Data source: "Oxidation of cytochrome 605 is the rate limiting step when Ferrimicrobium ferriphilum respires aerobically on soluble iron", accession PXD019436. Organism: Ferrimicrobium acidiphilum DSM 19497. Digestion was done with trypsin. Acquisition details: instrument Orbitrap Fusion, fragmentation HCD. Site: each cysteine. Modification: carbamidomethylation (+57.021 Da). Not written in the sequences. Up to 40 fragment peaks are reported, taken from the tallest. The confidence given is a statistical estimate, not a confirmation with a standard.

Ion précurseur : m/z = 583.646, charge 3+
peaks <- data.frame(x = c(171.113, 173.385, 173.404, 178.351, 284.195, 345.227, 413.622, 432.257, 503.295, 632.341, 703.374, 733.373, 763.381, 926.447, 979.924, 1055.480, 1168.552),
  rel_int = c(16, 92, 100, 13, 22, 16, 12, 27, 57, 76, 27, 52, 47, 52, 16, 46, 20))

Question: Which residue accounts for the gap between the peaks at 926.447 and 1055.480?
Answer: Here the gap is 129.033, a match for glutamate (E) with its residue mass of 129.043.

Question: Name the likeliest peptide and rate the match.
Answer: GLLPSILEYMEASGLR
Conf.: very strong

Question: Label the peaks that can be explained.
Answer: y3 at 345.23, y4 at 432.26, y5 at 503.30, y6 at 632.34, y7 at 763.38, y8 at 926.45, y9 at 1055.48, y10 at 1168.55, y13++ at 733.37, b2 at 171.11, b3 at 284.20

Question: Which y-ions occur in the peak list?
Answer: y3, y4, y5, y6, y7, y8, y9, y10 and y13.

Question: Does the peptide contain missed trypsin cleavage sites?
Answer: The peptide contains none.